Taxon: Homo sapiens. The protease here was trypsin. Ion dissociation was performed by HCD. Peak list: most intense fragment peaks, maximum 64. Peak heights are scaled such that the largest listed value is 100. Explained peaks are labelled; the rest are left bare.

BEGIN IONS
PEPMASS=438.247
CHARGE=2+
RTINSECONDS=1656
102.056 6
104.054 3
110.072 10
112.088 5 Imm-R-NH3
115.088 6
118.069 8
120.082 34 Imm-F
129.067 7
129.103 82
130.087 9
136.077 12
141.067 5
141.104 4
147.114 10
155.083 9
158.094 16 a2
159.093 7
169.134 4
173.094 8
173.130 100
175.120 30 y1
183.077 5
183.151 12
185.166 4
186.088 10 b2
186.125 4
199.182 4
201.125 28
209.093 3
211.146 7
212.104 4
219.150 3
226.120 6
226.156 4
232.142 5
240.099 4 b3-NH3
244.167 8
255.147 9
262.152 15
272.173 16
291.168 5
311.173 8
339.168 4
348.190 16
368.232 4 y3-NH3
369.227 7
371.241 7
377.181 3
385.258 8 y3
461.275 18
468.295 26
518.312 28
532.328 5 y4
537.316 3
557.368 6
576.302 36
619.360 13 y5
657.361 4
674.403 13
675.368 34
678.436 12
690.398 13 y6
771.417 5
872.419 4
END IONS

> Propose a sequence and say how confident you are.
NAASFPLR (0.90); else EAGVFVPR at M+1 (0.10)

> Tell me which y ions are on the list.
y1, y3, y4, y5 and y6.

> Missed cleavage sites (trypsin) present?
No missed cleavages.

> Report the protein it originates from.
Nipped-B-like protein (NIPBL, Q6KC79), residues 266 to 273.